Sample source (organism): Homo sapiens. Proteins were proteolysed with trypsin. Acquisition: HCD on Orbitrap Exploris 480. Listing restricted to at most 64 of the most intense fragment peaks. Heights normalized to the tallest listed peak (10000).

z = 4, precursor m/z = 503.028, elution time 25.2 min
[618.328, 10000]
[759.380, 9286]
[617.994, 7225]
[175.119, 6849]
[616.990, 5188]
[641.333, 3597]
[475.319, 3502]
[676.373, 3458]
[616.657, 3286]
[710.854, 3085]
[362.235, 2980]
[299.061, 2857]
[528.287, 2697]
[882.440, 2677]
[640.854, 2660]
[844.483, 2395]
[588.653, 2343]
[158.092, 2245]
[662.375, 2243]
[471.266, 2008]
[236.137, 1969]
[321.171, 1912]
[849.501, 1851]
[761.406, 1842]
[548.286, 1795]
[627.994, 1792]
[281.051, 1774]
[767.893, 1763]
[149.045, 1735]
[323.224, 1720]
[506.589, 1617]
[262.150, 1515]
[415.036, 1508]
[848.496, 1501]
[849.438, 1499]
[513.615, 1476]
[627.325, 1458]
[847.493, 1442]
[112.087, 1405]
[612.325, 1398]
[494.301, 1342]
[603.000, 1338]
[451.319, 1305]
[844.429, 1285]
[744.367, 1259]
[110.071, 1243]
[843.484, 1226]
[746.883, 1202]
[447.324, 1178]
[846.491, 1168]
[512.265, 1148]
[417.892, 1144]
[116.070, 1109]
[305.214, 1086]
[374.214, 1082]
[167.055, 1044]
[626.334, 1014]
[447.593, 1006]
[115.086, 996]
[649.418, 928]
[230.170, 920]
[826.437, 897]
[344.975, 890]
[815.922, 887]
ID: (+304.21)-GLPGERGRP(+15.99)GAP(+15.99)GPAGAR - 0.70
Neutral mass: 2008.083 Da
Annotated peaks: y1+ (175.12), y4+ (374.21), y5+ (471.27), y5++ (236.14), y6+ (528.29), y7+ (641.33), y7++ (321.17), y10+ (882.44), y12++ (548.29), y13++ (626.33), y13+++ (417.89), y16++ (767.89), y16+++ (512.27), b1+ (362.24), b2+ (475.32), b13+++ (513.62), b16+++ (588.65), y1-NH3+ (158.09), y15-NH3++ (710.85), y16-NH3++ (759.38), y17-NH3++ (815.92), b10-NH3++ (640.85), b11-NH3++ (676.37), b13-NH3++ (761.41), a2+ (447.32), immonium R-NH3 (112.09), tag ion (305.21)